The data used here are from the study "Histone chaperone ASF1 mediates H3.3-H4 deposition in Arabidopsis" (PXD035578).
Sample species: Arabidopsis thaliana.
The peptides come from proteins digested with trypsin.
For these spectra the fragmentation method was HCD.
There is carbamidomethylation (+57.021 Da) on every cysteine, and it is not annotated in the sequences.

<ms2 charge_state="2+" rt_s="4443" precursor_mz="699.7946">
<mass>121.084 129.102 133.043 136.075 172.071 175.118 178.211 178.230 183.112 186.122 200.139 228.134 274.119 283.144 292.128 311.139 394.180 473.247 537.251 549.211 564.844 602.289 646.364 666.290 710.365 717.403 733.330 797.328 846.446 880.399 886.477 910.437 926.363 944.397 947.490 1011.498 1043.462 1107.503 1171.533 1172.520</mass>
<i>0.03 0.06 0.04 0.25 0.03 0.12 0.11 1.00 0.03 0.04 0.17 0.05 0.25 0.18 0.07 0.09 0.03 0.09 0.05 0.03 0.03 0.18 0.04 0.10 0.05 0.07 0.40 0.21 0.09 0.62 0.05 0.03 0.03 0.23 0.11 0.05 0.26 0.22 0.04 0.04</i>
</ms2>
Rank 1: GSFYFMEM(+15.99)NTR
Reliability: confident
Other contenders: none
Mods: oxidation on M8; Share of listed intensity explained: 51%; Order not shown by the fragments: G1-F3, M8-T10
Fragment matches: {"imm(Y)": 136.075, "y1": 175.118, "b3-H2O": 274.119, "b3": 292.128, "y4-CH4SO": 473.247, "y4": 537.251, "y5-CH4SO": 602.289, "y5": 666.290, "y6-CH4SO": 733.330, "y6": 797.328, "y7-CH4SO": 880.399, "y7": 944.397, "y8-CH4SO": 1043.462}